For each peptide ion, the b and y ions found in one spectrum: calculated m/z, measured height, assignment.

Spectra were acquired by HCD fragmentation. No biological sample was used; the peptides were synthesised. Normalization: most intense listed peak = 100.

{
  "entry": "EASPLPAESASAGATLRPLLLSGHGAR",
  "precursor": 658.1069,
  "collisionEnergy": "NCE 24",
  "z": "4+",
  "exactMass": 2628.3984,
  "ms2": [[175.1190, 1, "y1"], [201.0870, 4, "b2"], [288.1190, 4, "b3"], [292.6486, 1, "y6 2+"], [303.1775, 1, "y3"], [349.1906, 1, "y7 2+"], [385.1718, 2, "b4"], [440.2365, 1, "y4"], [497.2579, 1, "y5"], [498.2558, 4, "b5"], [506.9669, 1, "y15 3+"], [530.6460, 1, "y16 3+"], [559.6567, 2, "y17 3+"], [583.3357, 1, "y18 3+"], [584.2899, 1, "y6"], [588.8516, 1, "y11 2+"], [595.3086, 1, "b6"], [612.3464, 3, "y19 3+"], [645.3937, 1, "y12 2+"], [655.3606, 2, "y20 3+"], [666.3457, 1, "b7"], [679.0396, 2, "y21 3+"], [695.9175, 2, "y13 2+"], [697.3740, 1, "y7"], [711.3906, 100, "y22 3+"], [731.4361, 1, "y14 2+"], [749.0852, 4, "y23 3+"], [759.9468, 11, "y15 2+"], [781.4362, 11, "y24 3+"], [795.3883, 1, "b8"], [795.4653, 4, "y16 2+"], [810.4468, 6, "y25 3+"], [810.4581, 6, "y8"], [838.9814, 7, "y17 2+"], [874.4999, 2, "y18 2+"], [918.0159, 4, "y19 2+"], [982.5372, 4, "y20 2+"], [1018.0558, 1, "y21 2+"], [1020.5949, 1, "y10"], [1066.5822, 5, "y22 2+"], [1067.0812, 5, "b22 2+"]]
}

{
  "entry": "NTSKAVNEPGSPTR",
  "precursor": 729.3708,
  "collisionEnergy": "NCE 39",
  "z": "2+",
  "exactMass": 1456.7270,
  "ms2": [[175.1190, 7, "y1"], [216.0979, 34, "b2"], [276.1666, 2, "y2"], [303.1299, 4, "b3"], [373.2194, 10, "y3"], [431.2249, 3, "b4"], [460.2514, 3, "y4"], [502.2620, 16, "b5"], [517.2729, 3, "y5"], [578.3094, 5, "y11 2+"], [601.3304, 4, "b6"], [614.3256, 100, "y6"], [621.8255, 3, "y12 2+"], [672.3493, 3, "y13 2+"], [743.3682, 16, "y7"], [857.4112, 56, "y8"], [956.4796, 56, "y9"], [1027.5167, 80, "y10"], [1155.6117, 17, "y11"], [1242.6437, 15, "y12"]]
}

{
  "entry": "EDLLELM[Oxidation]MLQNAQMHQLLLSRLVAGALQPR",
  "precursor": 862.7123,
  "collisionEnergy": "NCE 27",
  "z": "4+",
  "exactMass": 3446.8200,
  "ms2": [[175.1190, 2, "y1"], [245.0768, 15, "b2"], [272.1717, 1, "y2"], [358.1609, 30, "b3"], [471.2449, 10, "b4"], [584.3515, 2, "y5"], [591.3600, 2, "y16 3+"], [600.2875, 11, "b5"], [635.0401, 1, "y17 3+"], [640.8935, 2, "y12 2+"], [641.3729, 2, "y6"], [677.7263, 2, "y18 3+"], [697.4355, 2, "y13 2+"], [701.4053, 4, "y19 3+"], [712.4100, 2, "y7"], [713.3716, 8, "b6"], [739.4197, 8, "y20 3+"], [753.9775, 2, "y14 2+"], [782.1058, 13, "y21 3+"], [818.0068, 3, "y15 2+"], [819.8005, 16, "y22 3+"], [860.4070, 3, "b7"], [863.4807, 100, "y23 3+"], [886.5363, 3, "y16 2+"], [912.4925, 23, "y24 3+"], [912.8130, 41, "b23 3+"], [950.1872, 20, "y25 3+"], [952.0566, 2, "y17 2+"], [991.4475, 1, "b8"], [993.2014, 17, "y26 3+"], [1016.0858, 2, "y18 2+"], [1030.8961, 5, "y27 3+"], [1051.6044, 3, "y19 2+"], [1108.6259, 4, "y20 2+"], [1172.6552, 5, "y21 2+"], [1229.1971, 1, "y22 2+"], [1294.7174, 1, "y23 2+"]]
}

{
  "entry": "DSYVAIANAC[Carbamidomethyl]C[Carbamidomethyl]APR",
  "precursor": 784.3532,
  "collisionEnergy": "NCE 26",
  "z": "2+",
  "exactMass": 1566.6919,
  "ms2": [[175.1190, 6, "y1"], [272.1717, 17, "y2"], [343.2088, 5, "y3"], [366.1296, 36, "b3"], [465.1980, 23, "b4"], [503.2395, 6, "y4"], [516.7393, 3, "y9 2+"], [536.2351, 42, "b5"], [552.2579, 3, "y10 2+"], [601.7921, 2, "y11 2+"], [649.3192, 11, "b6"], [663.2701, 20, "y5"], [720.3563, 6, "b7"], [734.3073, 18, "y6"], [834.3992, 4, "b8"], [848.3502, 56, "y7"], [905.4363, 7, "b9"], [919.3873, 100, "y8"], [1032.4713, 50, "y9"], [1103.5084, 66, "y10"], [1202.5769, 9, "y11"], [1296.5348, 2, "b12"]]
}

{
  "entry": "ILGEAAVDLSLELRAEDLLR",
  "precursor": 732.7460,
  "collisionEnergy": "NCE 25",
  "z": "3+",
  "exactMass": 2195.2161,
  "ms2": [[175.1190, 1, "y1"], [227.1754, 17, "b2"], [284.1969, 3, "b3"], [401.2871, 4, "y3"], [413.2395, 4, "b4"], [484.2766, 2, "b5"], [493.2931, 1, "y8 2+"], [516.3140, 1, "y4"], [555.3137, 2, "b6"], [557.8144, 1, "y9 2+"], [614.3564, 1, "y10 2+"], [645.3566, 1, "y5"], [654.3821, 1, "b7"], [657.8724, 3, "y11 2+"], [714.4145, 6, "y12 2+"], [769.4091, 1, "b8"], [771.9279, 13, "y13 2+"], [821.4622, 16, "y14 2+"], [840.9620, 1, "b16 2+"], [856.9807, 21, "y15 2+"], [892.4993, 27, "y16 2+"], [957.0206, 7, "y17 2+"], [985.5313, 100, "y18 2+"], [1042.0734, 12, "y19 2+"], [1795.9436, 1, "b17"]]
}

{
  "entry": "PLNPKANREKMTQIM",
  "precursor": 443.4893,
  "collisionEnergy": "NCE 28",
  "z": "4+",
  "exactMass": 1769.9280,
  "ms2": [[150.0583, 100, "y1"], [211.1441, 24, "b2"], [263.1424, 20, "y2"], [275.6710, 3, "b5 2+"], [325.1870, 24, "b3"], [427.2362, 8, "b11 3+"], [460.9187, 8, "b12 3+"], [482.9234, 7, "y12 3+"], [503.6049, 46, "b13 3+"], [510.7829, 4, "b9 2+"], [541.2996, 17, "b14 3+"], [558.6324, 3, "y14 3+"], [574.8304, 3, "b10 2+"], [611.3076, 4, "y10 2+"], [640.3506, 7, "b11 2+"], [690.8745, 6, "b12 2+"], [723.8814, 3, "y12 2+"], [754.9037, 34, "b13 2+"]]
}

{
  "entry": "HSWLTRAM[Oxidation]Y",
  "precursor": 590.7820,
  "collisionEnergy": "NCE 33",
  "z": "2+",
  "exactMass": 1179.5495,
  "ms2": [[182.0812, 5, "y1"], [225.0982, 100, "b2"], [329.1166, 3, "y2"], [391.2088, 3, "b6 2+"], [400.1537, 2, "y3"], [411.1775, 11, "b3"], [426.7274, 3, "b7 2+"], [500.2451, 16, "b8 2+"], [524.2616, 4, "b4"], [556.2548, 4, "y4"], [625.3093, 1, "b5"], [657.3025, 17, "y5"], [770.3865, 26, "y6"], [781.4104, 2, "b6"], [852.4475, 1, "b7"], [956.4658, 56, "y7"], [999.4829, 1, "b8"], [1043.4979, 61, "y8"]]
}

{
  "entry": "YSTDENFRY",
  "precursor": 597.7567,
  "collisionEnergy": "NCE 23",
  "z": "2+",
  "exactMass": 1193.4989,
  "ms2": [[182.0812, 7, "y1"], [251.1026, 67, "b2"], [338.1823, 14, "y2"], [352.1503, 2, "b3"], [364.6718, 1, "y5 2+"], [422.1852, 2, "y6 2+"], [467.1772, 10, "b4"], [472.7090, 32, "y7 2+"], [485.2507, 14, "y3"], [507.2198, 16, "b8 2+"], [516.2251, 10, "y8 2+"], [596.2198, 5, "b5"], [599.2936, 30, "y4"], [728.3362, 28, "y5"], [843.3632, 40, "y6"], [857.3312, 2, "b7"], [944.4108, 100, "y7"], [1013.4323, 8, "b8"], [1031.4429, 49, "y8"]]
}

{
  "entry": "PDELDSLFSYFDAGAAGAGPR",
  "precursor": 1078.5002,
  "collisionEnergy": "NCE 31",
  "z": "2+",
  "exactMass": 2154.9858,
  "ms2": [[175.1190, 3, "y1"], [213.0870, 24, "b2"], [272.1717, 5, "y2"], [329.1932, 11, "y3"], [342.1296, 63, "b3"], [400.2303, 2, "y4"], [455.2137, 34, "b4"], [457.2518, 14, "y5"], [528.2889, 10, "y6"], [570.2406, 63, "b5"], [599.3260, 7, "y7"], [656.3475, 19, "y8"], [657.2726, 18, "b6"], [727.3846, 46, "y9"], [770.3567, 14, "b7"], [842.4115, 33, "y10"], [917.4251, 6, "b8"], [989.4799, 51, "y11"], [1004.4571, 5, "b9"], [1152.5432, 40, "y12"], [1239.5753, 99, "y13"], [1386.6437, 100, "y14"], [1429.6158, 3, "b12"], [1499.7278, 23, "y15"], [1586.7598, 29, "y16"], [1701.7867, 23, "y17"], [1814.8708, 3, "y18"]]
}

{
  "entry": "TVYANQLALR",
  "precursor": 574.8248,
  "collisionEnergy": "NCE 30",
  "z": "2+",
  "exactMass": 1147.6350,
  "ms2": [[175.1190, 17, "y1"], [201.1234, 65, "b2"], [288.2030, 7, "y2"], [357.7165, 5, "y6 2+"], [359.2401, 17, "y3"], [364.1867, 14, "b3"], [393.2350, 1, "y7 2+"], [435.2238, 3, "b4"], [472.3242, 15, "y4"], [474.7667, 26, "y8 2+"], [524.3009, 2, "y9 2+"], [549.2667, 2, "b5"], [600.3828, 11, "y5"], [714.4257, 38, "y6"], [785.4628, 41, "y7"], [948.5261, 100, "y8"]]
}